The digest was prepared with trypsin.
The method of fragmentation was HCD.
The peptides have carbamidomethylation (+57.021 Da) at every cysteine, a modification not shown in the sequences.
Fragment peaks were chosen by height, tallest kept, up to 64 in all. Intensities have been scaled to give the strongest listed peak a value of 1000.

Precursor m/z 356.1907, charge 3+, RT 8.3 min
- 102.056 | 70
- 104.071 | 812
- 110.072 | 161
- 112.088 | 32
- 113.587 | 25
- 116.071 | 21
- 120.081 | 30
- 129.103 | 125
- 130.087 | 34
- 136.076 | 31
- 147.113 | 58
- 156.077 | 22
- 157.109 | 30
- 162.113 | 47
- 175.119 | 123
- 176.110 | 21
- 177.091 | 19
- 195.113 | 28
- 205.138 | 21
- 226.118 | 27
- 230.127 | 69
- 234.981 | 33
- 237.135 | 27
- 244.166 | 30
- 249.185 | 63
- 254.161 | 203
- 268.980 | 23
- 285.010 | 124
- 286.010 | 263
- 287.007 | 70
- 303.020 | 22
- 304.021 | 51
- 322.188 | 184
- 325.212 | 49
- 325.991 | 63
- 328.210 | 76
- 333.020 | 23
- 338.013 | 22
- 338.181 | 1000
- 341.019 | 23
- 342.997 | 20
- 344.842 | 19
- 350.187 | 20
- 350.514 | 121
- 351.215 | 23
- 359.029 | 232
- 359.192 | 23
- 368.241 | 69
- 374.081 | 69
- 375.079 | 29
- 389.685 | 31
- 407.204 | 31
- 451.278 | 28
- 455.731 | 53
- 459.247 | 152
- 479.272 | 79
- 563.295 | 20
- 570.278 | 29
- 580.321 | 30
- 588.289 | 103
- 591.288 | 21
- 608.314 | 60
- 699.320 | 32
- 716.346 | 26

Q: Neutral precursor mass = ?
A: That works out to 1065.550 Da: (m/z − 1.00728) × 3.

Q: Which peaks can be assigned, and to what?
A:
175.119 y1+
322.188 y2+
459.247 y3+
230.127 y3++
588.289 y4+
716.346 y5+
407.204 y6++
455.731 y7++
254.161 b2+
351.215 b3+
176.110 b3++
479.272 b4+
608.314 b5+
157.109 y1-H2O+
570.278 y4-H2O+
699.320 y5-NH3+
237.135 b2-NH3+
591.288 b5-NH3+
451.278 a4+
580.321 a5+
350.187 prec-H2O+++
350.514 prec-NH3+++
102.056 immonium E
110.072 immonium H
112.088 immonium R-NH3
120.081 immonium F

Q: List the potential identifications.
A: RPPQEHFR, 99%

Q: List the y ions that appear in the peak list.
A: y1, y2, y3, y4, y5, y6 and y7.

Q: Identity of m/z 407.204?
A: The annotation at m/z 407.204 is y6++, which stands for the last 6 residues (PQEHFR), charge 2+.